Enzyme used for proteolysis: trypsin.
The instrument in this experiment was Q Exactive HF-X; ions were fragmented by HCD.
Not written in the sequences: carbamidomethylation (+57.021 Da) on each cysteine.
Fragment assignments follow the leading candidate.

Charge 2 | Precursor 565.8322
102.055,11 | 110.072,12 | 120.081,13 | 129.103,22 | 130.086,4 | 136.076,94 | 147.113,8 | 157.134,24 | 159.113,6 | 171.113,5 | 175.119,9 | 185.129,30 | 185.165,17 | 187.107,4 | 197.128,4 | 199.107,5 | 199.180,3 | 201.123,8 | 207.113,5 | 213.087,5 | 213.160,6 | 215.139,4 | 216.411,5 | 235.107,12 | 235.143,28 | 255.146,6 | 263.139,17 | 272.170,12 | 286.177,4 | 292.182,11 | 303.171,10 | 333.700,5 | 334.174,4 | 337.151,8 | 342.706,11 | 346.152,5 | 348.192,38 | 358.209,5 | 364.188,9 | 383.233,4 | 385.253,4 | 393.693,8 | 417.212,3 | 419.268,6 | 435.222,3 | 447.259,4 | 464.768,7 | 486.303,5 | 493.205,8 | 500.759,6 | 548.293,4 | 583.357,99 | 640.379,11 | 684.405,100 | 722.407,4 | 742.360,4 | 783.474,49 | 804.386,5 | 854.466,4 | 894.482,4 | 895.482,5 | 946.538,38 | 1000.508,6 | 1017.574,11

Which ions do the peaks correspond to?
175.119	y1 +R
272.170	y2 +P
385.253	y3 +I
486.303	y4 +T
583.357	y5 +P
292.182	y5++
684.405	y6 +T
342.706	y6++
783.474	y7 +V
946.538	y8 +Y
1017.574	y9 +A
185.129	b2 +LA
348.192	b3 +Y
447.259	b4 +V
255.146	y2-NH3
333.700	y6-H2O++
383.233	y7-H2O++
464.768	y8-H2O++
157.134	a2
419.268	a4
171.113	int TP-CO
197.128	int TI-H2O
199.107	int TP
201.123	int VT
207.113	int AY-CO
215.139	int TI
235.107	int AY
235.143	int YV-CO
263.139	int YV
334.174	int AYV
364.188	int YVT
435.222	int AYVT
136.076	imm(Y)

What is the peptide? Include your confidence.
LAYVTPTIPR
Posterior probability: 0.99

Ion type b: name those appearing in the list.
b2, b3 and b4.

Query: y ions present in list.
y1, y2, y3, y4, y5, y6, y7, y8 and y9.

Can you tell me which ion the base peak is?
The identity of the m/z 684.405 peak is y6: the last 6 residues (TPTIPR), charge 1+.

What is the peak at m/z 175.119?
Assignment for m/z 175.119: y1, i.e. the last residue (R), charge 1+.